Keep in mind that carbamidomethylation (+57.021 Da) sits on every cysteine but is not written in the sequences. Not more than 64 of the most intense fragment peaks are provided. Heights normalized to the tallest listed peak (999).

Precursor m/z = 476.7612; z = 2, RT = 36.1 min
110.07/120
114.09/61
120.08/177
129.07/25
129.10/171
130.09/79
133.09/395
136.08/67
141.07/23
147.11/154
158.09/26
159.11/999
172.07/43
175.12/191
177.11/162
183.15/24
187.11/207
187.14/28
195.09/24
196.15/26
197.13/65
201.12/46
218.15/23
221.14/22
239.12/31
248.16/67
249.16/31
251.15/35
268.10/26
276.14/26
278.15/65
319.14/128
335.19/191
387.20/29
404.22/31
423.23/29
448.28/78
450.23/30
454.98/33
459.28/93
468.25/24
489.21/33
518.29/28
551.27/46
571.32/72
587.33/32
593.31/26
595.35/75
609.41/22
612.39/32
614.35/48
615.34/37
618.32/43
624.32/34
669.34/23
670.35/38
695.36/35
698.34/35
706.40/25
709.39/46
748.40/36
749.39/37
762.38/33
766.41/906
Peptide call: SVGNFISTK, probability 0.99
PTMs: none
Matched intensity: 59%
Bond coverage: 7 of 8
Protein: Protein-glutamine gamma-glutamyltransferase 5 (TGM5, O43548)
Location: 422-430
Taxon: Homo sapiens
Measured neutral mass: 951.508 Da
Order taken from the database: S1-V2
Peaks accounted for:
  159.11 a2
  766.41 y7
  187.11 b2
  335.19 y3
  120.08 F immonium
  129.10 y1-H2O
  147.11 y1
  319.14 GNF internal
  130.09 y1-NH3
  448.28 y4
  595.35 y5
  248.16 y2
  201.12 IS internal
  709.39 y6
  172.07 GN internal
  749.39 y7-NH3
  748.40 y7-H2O

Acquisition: The specimen is from Homo sapiens. Fragmented by HCD.